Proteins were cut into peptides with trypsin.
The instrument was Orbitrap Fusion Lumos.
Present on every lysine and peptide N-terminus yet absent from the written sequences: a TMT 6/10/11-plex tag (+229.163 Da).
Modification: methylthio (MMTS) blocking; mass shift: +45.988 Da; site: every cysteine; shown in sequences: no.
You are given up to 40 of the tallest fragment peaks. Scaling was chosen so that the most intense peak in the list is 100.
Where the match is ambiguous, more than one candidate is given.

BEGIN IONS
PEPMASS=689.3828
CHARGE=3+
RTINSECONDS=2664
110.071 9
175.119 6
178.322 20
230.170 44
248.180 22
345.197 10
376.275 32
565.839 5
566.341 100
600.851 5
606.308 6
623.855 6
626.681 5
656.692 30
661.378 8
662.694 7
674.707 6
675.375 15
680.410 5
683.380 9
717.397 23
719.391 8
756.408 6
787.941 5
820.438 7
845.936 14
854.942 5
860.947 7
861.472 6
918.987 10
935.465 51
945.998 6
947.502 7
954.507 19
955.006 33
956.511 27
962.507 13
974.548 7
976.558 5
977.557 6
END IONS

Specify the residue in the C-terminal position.
Lysine, i.e. K.

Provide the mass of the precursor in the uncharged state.
First m/z − 1.00728, then × 3: 2065.127 Da.

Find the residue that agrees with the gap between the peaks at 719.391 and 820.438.
The spacing comes out at 101.047. That corresponds to threonine (T), residue mass 101.048.

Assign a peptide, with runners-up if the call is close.
DFGGITN(+0.98)GKPEDK
ID confidence: confident

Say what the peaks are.
566.341 = y6^2, 935.465 = b7, 230.170 = tag ion, 376.275 = y1, 717.397 = y4, 675.375 = b9^2, 845.936 = b12^2, 345.197 = b1, 683.380 = precursor-18^3, 719.391 = b5, 820.438 = b6, 623.855 = y7^2, 606.308 = b4, 861.472 = y12^2, 787.941 = y11^2

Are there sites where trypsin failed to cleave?
Missed cleavages: none.

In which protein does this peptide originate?
Complex I assembly factor ACAD9, mitochondrial (Acad9, Q8JZN5), residues 254 to 266.

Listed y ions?
y1, y4, y6, y7, y11 and y12.